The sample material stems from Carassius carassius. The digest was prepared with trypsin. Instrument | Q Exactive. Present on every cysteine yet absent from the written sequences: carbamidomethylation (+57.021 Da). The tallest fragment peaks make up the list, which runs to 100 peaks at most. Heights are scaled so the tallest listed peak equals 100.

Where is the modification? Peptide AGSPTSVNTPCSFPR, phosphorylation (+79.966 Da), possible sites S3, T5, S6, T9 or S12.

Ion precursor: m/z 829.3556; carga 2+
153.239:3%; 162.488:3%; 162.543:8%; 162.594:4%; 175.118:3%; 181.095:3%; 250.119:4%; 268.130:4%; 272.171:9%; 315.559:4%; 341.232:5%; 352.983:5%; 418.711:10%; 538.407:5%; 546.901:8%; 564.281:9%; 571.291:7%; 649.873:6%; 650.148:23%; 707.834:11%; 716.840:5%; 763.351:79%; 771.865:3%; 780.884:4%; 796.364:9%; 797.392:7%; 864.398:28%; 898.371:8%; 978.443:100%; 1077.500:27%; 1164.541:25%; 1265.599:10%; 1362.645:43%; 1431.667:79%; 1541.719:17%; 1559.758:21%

Modified at S3: AGS(+79.97)PTSVNTPCSFPR. Supporting ion data: y11 at 1265.599 and y12 at 1362.645. Fit: S3, not T5. y10 at 1164.541, y11 at 1265.599 and y12 at 1362.645 can be explained by S3 but not by S6. The site that agrees with y7 at 864.398, y8 at 978.443 and y12 at 1362.645 is S3 and not T9.

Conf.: very high, 99%
Fragment matches:
y1	175.118
y2	272.171
y6	763.351
y7	864.398
y8	978.443
y9	1077.500
y10	1164.541
y11	1265.599
y12	1362.645
y13-H3PO4	1431.667